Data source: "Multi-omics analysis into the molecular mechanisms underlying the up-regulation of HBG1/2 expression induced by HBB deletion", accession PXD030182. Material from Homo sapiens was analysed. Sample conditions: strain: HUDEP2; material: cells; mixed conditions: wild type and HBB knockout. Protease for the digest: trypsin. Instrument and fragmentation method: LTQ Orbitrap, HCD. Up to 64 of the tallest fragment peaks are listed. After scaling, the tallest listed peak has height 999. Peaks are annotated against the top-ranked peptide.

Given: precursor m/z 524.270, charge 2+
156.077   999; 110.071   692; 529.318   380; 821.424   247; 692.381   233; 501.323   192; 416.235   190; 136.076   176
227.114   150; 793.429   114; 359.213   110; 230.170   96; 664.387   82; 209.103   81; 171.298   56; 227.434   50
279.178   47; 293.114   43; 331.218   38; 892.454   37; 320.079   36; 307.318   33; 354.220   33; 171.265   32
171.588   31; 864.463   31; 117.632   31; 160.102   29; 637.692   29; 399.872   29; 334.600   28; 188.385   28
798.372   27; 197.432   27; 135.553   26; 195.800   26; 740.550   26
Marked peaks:
156.077: y1
227.114: y2
359.213: b1
416.235: b2
529.318: b3
692.381: b4
821.424: b5
892.454: b6
209.103: y2-H2O
331.218: a1
501.323: a3
664.387: a4
793.429: a5
864.463: a6
293.114: internal-YE
110.071: immonium H
136.076: immonium Y
230.170: cleaved tag
Possible sequences:
1) (tmt)-EGIYEAH, probability 0.98
Modified residues: a TMT 6/10/11-plex tag on the N-terminus
Formula: C44[13C]4H71N10[15N]O15
Specificity: one end was not made by the enzyme